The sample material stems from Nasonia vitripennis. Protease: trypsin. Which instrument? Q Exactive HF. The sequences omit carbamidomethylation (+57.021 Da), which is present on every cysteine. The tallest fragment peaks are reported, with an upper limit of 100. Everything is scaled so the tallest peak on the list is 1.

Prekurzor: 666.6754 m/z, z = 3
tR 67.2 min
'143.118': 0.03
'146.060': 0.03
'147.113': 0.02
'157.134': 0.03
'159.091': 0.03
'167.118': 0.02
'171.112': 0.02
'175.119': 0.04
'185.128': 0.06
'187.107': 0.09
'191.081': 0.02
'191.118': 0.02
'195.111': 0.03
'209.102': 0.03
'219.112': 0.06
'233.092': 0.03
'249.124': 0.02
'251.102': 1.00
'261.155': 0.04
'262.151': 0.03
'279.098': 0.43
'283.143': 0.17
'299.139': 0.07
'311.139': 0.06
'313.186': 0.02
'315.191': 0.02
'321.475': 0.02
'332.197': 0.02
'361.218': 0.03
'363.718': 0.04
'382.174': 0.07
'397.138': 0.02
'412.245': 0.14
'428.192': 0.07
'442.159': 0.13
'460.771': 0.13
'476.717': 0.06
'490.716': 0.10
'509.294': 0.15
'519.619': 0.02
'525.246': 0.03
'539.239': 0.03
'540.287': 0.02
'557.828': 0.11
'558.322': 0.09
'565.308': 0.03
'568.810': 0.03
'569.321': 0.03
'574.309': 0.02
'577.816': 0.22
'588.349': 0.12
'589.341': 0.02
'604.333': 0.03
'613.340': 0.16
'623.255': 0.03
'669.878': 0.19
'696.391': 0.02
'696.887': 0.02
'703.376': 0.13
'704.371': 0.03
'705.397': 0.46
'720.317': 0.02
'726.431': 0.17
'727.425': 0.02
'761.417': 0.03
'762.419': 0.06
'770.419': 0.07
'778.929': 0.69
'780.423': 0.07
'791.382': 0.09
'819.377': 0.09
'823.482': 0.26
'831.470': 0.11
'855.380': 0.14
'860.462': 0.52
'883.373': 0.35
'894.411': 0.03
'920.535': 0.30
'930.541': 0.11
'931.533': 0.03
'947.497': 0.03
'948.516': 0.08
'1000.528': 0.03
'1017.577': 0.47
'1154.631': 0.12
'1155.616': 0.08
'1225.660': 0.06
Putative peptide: DYYFALAHSVKDNLVSR
How sure: very strong
Chemical formula: C91H136N24O27
Monoisotopic mass: 1997.0007 Da
Precursor error: +1.8 ppm
Share of listed intensity explained: 65%
Backbone bonds with an ion: 14 of 16
Protein match: Alpha-1,4 glucan phosphorylase (100117812, A0A7M7H8P1)
Residues the ladder does not order: D1-Y2, N13-L14
What each peak is: 157.134 [internal-AL-CO], 175.119 [y1], 185.128 [internal-AL], 187.107 [internal-SV], 191.118 [internal-FA-CO], 209.102 [internal-AH], 219.112 [internal-FA], 251.102 [a2], 262.151 [y2], 279.098 [b2], 283.143 [internal-YF-CO], 311.139 [internal-YF], 332.197 [internal-FAL], 361.218 [y3], 382.174 [internal-YFA], 442.159 [b3], 509.294 [y9(2+)], 568.810 [y10-H2O(2+)], 577.816 [y10(2+)], 588.349 [y5], 604.333 [y11-H2O(2+)], 613.340 [y11(2+)], 669.878 [y12(2+)], 696.391 [y13-H2O(2+)], 696.887 [y13-NH3(2+)], 703.376 [y6], 705.397 [y13(2+)], 770.419 [y14-NH3(2+)], 778.929 [y14(2+)], 831.470 [y7], 860.462 [y15(2+)], 930.541 [y8], 1000.528 [y9-NH3], 1017.577 [y9], 1154.631 [y10], 1225.660 [y11]
Looks chimeric with: M(+15.99)FGRDPYPPPPPPPFLR/3 at m/z 666.34, with 720.317 [b6], 726.431 [y6], 823.482 [y7], 883.373 [b7], 920.535 [y8]